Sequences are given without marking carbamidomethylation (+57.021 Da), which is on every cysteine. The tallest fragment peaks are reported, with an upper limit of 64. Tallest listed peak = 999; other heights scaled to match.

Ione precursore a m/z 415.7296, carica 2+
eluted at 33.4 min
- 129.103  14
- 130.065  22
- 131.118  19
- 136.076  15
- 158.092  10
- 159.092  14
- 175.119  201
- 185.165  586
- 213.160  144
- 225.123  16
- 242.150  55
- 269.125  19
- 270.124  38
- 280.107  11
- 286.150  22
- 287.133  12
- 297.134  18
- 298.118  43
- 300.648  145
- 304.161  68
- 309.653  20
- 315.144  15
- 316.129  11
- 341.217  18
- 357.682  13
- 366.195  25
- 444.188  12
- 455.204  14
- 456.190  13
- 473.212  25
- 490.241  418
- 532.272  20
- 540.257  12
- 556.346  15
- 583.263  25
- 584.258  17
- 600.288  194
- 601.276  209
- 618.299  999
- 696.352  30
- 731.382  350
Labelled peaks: 618.299 is y4; 185.165 is a2; 490.241 is y3; 731.382 is y5; 601.276 is y4-NH3; 175.119 is y1; 600.288 is y4-H2O; 300.648 is y4-H2O(2+); 213.160 is b2; 304.161 is y2; 242.150 is LQ internal; 298.118 is WE-H2O internal; 366.195 is y5(2+); 473.212 is y3-NH3; 286.150 is y2-H2O; 309.653 is y4(2+); 341.217 is b3; 315.144 is QW internal; 159.092 is W immonium; 357.682 is y5-NH3(2+); 444.188 is QWE internal; 287.133 is y2-NH3; 316.129 is WE internal; 158.092 is y1-NH3
Candidates:
1. VLQWER	98%
Elemental formula: C38H59N11O10
Theoretical neutral mass: 829.4446 Da
Error: +0.0 ppm

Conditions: This one is from Homo sapiens. Digestion was done with trypsin. Fragmentation type: HCD.